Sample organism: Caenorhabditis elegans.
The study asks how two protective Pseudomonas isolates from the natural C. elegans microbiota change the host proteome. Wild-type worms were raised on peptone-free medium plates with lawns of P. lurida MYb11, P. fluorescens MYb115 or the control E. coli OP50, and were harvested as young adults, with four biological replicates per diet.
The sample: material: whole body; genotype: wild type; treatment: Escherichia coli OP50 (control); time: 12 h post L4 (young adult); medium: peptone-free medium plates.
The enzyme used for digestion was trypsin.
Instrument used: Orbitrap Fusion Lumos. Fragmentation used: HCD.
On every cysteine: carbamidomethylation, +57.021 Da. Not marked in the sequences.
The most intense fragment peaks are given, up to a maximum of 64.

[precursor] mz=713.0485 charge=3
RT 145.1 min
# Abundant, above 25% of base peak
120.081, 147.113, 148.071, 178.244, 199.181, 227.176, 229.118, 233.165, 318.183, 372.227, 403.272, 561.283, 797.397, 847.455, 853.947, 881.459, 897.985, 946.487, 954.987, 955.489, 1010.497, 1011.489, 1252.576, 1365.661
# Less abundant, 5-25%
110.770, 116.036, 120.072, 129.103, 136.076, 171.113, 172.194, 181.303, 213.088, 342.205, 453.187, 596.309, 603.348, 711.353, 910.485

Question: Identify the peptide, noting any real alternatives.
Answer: LGFILDLLNQEGIDHSPQK
Chance of being right: 99%
Next best: none

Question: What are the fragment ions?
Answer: 147.113 is y1+ | 372.227 is y3+ | 596.309 is y5+ | 711.353 is y6+ | 881.459 is y8+ | 1010.497 is y9+ | 1252.576 is y11+ | 1365.661 is y12+ | 797.397 is y14++ | 853.947 is y15++ | 910.485 is y16++ | 171.113 is b2+ | 318.183 is b3+ | 129.103 is y1-H2O+ | 342.205 is ILD internal | 120.081 is immonium F

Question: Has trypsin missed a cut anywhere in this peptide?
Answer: No, none.

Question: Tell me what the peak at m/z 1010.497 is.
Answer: m/z 1010.497, ion y9+, the last 9 residues (EGIDHSPQK), charge 1+.

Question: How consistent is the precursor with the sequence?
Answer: The error is +1.0 ppm, given a calculated m/z of 713.0478.

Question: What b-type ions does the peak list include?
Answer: b2 and b3.